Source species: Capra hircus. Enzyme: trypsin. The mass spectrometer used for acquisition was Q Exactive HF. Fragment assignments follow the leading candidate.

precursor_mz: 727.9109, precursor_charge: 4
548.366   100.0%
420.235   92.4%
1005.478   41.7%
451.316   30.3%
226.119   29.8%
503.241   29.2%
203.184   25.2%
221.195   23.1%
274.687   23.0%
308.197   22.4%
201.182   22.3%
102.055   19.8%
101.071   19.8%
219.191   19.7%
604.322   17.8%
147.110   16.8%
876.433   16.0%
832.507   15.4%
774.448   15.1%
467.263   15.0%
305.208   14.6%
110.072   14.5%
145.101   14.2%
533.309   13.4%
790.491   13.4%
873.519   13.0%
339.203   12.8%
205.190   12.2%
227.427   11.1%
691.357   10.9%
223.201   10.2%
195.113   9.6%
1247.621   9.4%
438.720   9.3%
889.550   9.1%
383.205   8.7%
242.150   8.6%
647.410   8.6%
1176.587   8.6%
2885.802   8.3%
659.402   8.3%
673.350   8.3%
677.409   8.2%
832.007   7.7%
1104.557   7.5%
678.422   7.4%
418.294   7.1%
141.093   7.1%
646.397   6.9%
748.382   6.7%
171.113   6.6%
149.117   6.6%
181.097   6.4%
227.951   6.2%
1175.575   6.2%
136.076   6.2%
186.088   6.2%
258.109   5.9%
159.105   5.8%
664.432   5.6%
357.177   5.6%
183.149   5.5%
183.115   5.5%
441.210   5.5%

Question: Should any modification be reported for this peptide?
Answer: Yes, modified as follows: an iTRAQ 8-plex tag on the N-terminus and an iTRAQ 8-plex tag on K22.

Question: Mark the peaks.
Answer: 101.071 -> imm(Q), 102.055 -> imm(E), 171.113 -> internal VA, 186.088 -> internal GQ, 195.113 -> internal PP, 226.119 -> internal PQ, 242.150 -> internal QL, 258.109 -> internal QE, 274.687 -> y2²⁺, 308.197 -> internal PPL, 339.203 -> internal LPQ, 357.177 -> internal QEV, 420.235 -> b1, 451.316 -> y1, 533.309 -> internal PPLPQ, 548.366 -> y2, 604.322 -> b3, 659.402 -> y3-H2O, 673.350 -> b4-H2O, 677.409 -> y3, 678.422 -> y9²⁺, 691.357 -> b4, 748.382 -> b5, 790.491 -> y4, 832.007 -> y12²⁺, 832.507 -> y12²⁺ iso1, 876.433 -> b6, 889.550 -> y5, 1005.478 -> b7, 1104.557 -> b8, 1175.575 -> b9, 1176.587 -> b9 iso1

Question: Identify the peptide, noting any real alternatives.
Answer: [+304.2054]-DPSSGQEVAAPPLPQLQVLEPK[+304.2054]
Match confidence: firm, 99%

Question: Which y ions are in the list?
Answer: y1, y2, y3, y4, y5, y9 and y12.

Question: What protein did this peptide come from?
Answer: Apoptotic chromatin condensation inducer in the nucleus (ACIN1, A0A8C2R156), residues 756 to 777.

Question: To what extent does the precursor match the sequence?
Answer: The expected m/z is 727.9115, making the error -0.8 ppm.